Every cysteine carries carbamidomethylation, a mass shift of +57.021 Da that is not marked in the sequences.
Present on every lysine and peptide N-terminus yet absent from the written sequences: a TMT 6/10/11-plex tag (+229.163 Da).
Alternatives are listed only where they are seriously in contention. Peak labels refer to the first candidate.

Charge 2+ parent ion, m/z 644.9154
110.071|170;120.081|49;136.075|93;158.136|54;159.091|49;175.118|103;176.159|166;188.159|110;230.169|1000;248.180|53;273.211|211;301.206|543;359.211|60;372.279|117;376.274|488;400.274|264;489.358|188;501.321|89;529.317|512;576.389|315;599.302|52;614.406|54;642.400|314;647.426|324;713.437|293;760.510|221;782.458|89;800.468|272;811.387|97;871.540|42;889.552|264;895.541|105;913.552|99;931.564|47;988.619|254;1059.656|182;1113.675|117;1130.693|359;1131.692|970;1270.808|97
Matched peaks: y1 +K 376.274; y2 +L 489.358; y3 +S 576.389; y6 +AEL 889.552; y7 +V 988.619; b1 +A 301.206; b2 +V 400.274; b5 +AEL 713.437; b6 +S 800.468; b7 +L 913.552; y6-H2O 871.540; b6-H2O 782.458; b7-H2O 895.541; a1 273.211; a2 372.279; intact tag 230.169
ID: AVAELSLK (confidence 0.25); or EINTLLK (confidence 0.20); or ELNTLLK (confidence 0.20); or EIQSILK (confidence 0.10)
Precursor neutral mass: 1287.816 Da

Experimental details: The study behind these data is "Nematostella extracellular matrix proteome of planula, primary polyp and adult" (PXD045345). Sample: Nematostella vectensis. Recorded for this sample: material: decellularized mesoglea (extracellular matrix). Digest: trypsin. These spectra were measured on Q Exactive.